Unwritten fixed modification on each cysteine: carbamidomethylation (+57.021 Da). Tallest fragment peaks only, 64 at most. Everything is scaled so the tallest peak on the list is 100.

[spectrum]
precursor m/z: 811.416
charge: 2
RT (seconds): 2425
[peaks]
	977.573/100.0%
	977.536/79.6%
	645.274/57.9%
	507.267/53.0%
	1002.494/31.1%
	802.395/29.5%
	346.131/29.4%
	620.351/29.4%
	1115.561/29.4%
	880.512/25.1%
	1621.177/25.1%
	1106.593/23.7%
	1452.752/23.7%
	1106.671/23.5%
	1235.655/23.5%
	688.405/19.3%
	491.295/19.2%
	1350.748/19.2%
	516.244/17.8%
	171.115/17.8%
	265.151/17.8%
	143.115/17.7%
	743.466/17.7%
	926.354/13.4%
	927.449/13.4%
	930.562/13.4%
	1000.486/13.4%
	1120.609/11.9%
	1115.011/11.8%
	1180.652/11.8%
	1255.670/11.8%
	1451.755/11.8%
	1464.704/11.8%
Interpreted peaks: 507.267 = y_4+; 620.351 = y_5+; 880.512 = y_7+; 977.573 = y_8+; 1106.593 = y_9+; 1235.655 = y_10+; 171.115 = b_2+; 645.274 = b_6+; 1002.494 = b_9+; 1115.561 = b_10+; 143.115 = a_2+; 802.395 = parent-H2O++
Sequence: AVTDEEPFLIFANR
Estimated probability: 99%
Alternative assignments: n/a
Formula: C74H112N18O23; Intensity explained: 51%; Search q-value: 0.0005; Source protein: Prolow-density lipoprotein receptor-related protein 1 (Lrp1, Q91ZX7); Species: Mus musculus; Residues the ladder does not order: A1-V2, T3-D4, F8-L9, F11-R14

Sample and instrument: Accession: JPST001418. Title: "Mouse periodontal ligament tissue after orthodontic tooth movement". The biological material was derived from Mus musculus. Digestion enzyme: trypsin. The measurements were made on TripleTOF 5600.